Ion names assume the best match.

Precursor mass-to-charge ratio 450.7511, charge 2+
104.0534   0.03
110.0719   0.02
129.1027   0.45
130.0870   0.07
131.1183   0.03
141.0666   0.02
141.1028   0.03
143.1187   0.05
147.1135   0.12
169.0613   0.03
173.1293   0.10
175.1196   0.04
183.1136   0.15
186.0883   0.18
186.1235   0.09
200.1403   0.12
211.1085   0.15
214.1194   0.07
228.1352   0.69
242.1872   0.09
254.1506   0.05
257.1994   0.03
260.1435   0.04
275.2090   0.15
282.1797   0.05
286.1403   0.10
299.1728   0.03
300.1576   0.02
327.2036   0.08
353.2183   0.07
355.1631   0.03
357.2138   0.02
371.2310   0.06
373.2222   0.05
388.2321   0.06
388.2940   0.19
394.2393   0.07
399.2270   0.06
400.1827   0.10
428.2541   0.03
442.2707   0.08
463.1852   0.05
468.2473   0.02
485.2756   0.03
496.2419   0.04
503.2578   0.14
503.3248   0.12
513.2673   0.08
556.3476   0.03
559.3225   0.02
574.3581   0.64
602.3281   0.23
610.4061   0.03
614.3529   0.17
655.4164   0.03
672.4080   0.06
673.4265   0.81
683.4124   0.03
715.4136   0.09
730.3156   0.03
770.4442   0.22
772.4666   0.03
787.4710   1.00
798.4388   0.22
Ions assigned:
  175.1196 y1
  388.2321 y3
  503.2578 y4
  602.3281 y5
  715.4136 y6
  186.0883 b2
  299.1728 b3
  513.2673 b5
  169.0613 b2-NH3
  496.2419 b5-NH3
  485.2756 a5
Plausible peptides: {"ANIVDVNR": "90%"}
Mods: none | Elemental formula: C37H65N13O13 | Precursor mass error: +5.7 ppm | Cleavages seen: 5 of 7 | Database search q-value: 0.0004 | Measured neutral mass: 899.488 Da

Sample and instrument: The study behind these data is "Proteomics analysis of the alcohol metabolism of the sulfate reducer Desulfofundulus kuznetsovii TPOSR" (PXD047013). The sample was sourced from Desulfofundulus sp. TPOSR. Conditions of this sample: strain: TPOSR (DSM 110707); genome: GCF_011393055.1; material: cells; treatment: lactate (20 mM) as electron donor; time: mid-exponential phase. Proteins were proteolysed with trypsin. These are HCD spectra acquired on Orbitrap Exploris 480.